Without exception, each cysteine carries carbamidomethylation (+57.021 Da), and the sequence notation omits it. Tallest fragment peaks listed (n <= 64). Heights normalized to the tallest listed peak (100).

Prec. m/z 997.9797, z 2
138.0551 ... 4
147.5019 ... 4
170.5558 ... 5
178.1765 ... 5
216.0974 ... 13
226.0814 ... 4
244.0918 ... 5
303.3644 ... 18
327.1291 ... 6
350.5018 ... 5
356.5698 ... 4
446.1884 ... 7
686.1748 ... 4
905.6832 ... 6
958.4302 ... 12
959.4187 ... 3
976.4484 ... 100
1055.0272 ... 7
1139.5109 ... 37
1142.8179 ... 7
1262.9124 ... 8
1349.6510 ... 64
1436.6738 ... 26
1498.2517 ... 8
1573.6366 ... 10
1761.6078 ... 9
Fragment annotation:
976.4484  y9
1139.5109  y10 +Y
1349.6510  y12 +PI
1436.6738  y13 +S
216.0974  b2 +TN
446.1884  b4 +ET
958.4302  y9-H2O
959.4187  y9-NH3
327.1291  b3-H2O
226.0814  NE-H2O internal
244.0918  NE internal
Match: TNETLSPIYPGLNSNCSK - 90%
PTMs: only the fixed ones
Precursor error: +1.7 ppm
Matched intensity: 73%

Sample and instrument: Material from Schistosoma mansoni was analysed. The sample: material: esophageal fragment of adult worm; time: adult, 45 days after mouse infection. For digestion, trypsin was used. The peptides were measured on Q Exactive HF.